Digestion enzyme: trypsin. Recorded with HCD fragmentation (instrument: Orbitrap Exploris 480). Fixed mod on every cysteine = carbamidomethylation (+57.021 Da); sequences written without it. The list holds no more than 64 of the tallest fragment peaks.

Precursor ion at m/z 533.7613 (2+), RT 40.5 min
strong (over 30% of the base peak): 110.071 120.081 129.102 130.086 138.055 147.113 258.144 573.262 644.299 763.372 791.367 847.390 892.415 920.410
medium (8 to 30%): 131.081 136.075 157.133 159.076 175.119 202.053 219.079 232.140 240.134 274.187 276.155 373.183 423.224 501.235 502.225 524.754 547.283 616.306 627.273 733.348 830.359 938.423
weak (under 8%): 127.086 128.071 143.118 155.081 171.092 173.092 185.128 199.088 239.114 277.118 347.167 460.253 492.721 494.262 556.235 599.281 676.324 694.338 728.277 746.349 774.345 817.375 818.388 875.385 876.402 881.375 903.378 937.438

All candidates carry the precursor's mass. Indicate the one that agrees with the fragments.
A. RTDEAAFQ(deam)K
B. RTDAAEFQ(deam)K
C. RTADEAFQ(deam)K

A; RTDEAAFQ(deam)K. In terms of matched b and y ions, the counts are 11 for A, 8 for B and 8 for C.

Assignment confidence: confident
Interpreted peaks:
644.299,b6
120.081,imm F
147.113,y1
129.102,y1-H2O
791.367,b7
763.372,a7
130.086,y1-NH3
920.410,b8
258.144,y2-H2O
892.415,a8
573.262,b5
616.306,a6
373.183,b3
502.225,b4
276.155,y2
423.224,y3
524.754,precursor-H2O(2+)
627.273,b6-NH3
774.345,b7-NH3
676.324,y6-H2O
903.378,b8-NH3
556.235,b5-NH3
694.338,y6
277.118,FQ(deam) internal
494.262,y4